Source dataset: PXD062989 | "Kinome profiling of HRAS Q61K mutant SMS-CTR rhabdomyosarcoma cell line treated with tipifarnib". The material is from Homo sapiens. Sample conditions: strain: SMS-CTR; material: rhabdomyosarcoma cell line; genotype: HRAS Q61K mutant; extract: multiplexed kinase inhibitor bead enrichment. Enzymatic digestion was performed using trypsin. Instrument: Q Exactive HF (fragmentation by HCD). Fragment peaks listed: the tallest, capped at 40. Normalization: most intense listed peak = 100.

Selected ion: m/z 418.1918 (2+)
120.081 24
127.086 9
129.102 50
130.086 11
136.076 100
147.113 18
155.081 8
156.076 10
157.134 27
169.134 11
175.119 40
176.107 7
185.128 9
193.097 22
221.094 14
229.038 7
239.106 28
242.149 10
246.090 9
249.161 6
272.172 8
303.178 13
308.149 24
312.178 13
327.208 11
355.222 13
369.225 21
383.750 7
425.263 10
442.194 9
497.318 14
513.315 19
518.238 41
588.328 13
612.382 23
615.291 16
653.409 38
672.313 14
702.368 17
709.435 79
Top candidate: YGPPGC(cam)GK
Assignment confidence: firm, 98%
Alternatives: -
Mass error: -0.5 ppm
Bond coverage: 4 of 7
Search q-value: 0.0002
Precursor neutral mass: 834.369 Da
Stretches of unproven order: P4-G7
Annotation:
129.102: y1-H2O
130.086: y1-NH3
136.076: imm. Y
147.113: y1
193.097: a2
221.094: b2
308.149: y6++
518.238: y5
615.291: y6
672.313: y7